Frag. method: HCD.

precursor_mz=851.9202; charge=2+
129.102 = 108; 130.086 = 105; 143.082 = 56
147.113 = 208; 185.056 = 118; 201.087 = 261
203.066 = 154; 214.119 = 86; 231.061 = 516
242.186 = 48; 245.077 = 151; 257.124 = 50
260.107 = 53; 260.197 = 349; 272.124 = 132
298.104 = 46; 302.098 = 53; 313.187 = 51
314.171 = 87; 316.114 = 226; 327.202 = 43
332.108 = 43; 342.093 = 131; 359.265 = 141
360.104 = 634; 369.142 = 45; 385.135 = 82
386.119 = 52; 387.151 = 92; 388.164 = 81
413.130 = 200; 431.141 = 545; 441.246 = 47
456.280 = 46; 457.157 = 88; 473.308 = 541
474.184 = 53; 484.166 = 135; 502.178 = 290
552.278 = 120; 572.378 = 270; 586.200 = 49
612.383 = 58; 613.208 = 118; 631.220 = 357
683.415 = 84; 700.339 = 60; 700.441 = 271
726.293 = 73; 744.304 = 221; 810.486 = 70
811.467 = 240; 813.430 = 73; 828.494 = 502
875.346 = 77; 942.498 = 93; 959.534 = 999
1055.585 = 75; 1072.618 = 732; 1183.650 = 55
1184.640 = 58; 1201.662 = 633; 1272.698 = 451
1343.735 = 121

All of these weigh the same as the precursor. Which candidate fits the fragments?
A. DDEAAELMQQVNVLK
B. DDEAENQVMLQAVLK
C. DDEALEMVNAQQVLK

The answer is A. Matched b and y ion counts: 19 for A, 8 for B and 8 for C.

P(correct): 99%
Assignments: [(129.102, "y1-H2O"), (130.086, "y1-NH3"), (143.082, "int AA"), (147.113, "y1"), (201.087, "int EA"), (203.066, "a2"), (214.119, "int VN"), (231.061, "b2"), (242.186, "y2-H2O"), (245.077, "int DE"), (257.124, "int QQ"), (260.107, "int MQ"), (260.197, "y2"), (272.124, "int EAA"), (298.104, "int DEA-H2O"), (313.187, "int VNV"), (314.171, "int AEL"), (316.114, "int DEA"), (327.202, "int NVL"), (332.108, "a3"), (342.093, "b3-H2O"), (359.265, "y3"), (360.104, "b3"), (387.151, "int DEAA"), (388.164, "int MQQ"), (413.130, "b4-H2O"), (431.141, "b4"), (441.246, "int QVNV"), (456.280, "y4-NH3"), (473.308, "y4"), (474.184, "a5"), (484.166, "b5-H2O"), (502.178, "b5"), (572.378, "y5"), (613.208, "b6-H2O"), (631.220, "b6"), (683.415, "y6-NH3"), (700.441, "y6"), (726.293, "b7-H2O"), (744.304, "b7"), (811.467, "y7-NH3"), (828.494, "y7"), (875.346, "b8"), (959.534, "y8"), (1055.585, "y9-NH3"), (1072.618, "y9"), (1183.650, "y10-H2O"), (1184.640, "y10-NH3"), (1201.662, "y10"), (1272.698, "y11"), (1343.735, "y12")]